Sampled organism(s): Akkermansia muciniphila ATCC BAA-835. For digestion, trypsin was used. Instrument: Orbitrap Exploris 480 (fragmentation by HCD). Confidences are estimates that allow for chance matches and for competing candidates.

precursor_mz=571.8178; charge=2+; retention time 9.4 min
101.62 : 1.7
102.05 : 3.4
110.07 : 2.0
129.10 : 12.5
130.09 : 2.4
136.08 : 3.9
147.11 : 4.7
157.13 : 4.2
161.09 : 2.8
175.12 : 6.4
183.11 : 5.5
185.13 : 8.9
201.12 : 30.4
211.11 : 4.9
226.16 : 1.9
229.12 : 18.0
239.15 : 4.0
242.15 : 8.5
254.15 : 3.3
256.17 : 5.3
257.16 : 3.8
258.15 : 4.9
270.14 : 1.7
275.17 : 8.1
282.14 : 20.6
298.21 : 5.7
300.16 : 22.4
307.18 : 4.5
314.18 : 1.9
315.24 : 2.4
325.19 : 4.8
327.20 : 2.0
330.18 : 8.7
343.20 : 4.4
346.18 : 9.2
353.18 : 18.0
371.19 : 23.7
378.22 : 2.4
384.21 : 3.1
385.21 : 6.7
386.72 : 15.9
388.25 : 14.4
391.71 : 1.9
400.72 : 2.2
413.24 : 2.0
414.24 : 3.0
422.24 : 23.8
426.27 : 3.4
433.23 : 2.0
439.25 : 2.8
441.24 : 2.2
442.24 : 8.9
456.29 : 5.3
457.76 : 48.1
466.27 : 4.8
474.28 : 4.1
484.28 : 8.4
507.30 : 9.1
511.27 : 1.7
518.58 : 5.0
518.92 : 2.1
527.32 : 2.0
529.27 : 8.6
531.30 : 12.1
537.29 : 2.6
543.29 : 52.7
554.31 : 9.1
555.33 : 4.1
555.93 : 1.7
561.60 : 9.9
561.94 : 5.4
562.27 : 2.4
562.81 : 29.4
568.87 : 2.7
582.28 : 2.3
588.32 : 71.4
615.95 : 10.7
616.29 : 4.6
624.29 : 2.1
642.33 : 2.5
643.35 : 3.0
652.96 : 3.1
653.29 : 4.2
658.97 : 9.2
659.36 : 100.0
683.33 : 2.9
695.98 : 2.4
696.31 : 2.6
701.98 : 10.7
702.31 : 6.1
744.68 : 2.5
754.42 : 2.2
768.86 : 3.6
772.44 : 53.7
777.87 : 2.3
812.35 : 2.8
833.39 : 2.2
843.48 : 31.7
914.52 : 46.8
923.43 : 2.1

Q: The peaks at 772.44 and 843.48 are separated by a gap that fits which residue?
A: The gap amounts to 71.04; the matching residue is alanine (A) at residue mass 71.04.

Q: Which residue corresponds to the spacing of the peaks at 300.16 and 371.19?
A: A residue mass of 71.04, that of alanine (A), matches the observed gap of 71.03.

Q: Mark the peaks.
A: a1 (102.05), int AL-CO (157.13), y1 (175.12), int AL (185.13), a2 (201.12), b2-H2O (211.11), b2 (229.12), int VAA (242.15), int AAL (256.17), b3-H2O (282.14), b3 (300.16), int AALA (327.20), y8 2+ (330.18), y4 (346.18), b4-H2O (353.18), b4 (371.19), y9 2+ (386.72), y10 2+ (422.24), y11 2+ (457.76), b5-H2O (466.27), y5 (474.28), b5 (484.28), y12 2+ (507.30), y6 (531.30), precursor-H2O 2+ (562.81), y7 (588.32), y8-NH3 (642.33), y8 (659.36), y9 (772.44), y10 (843.48), y11 (914.52)

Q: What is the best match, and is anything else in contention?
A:
1. EVAALAGGKGGGR (99%)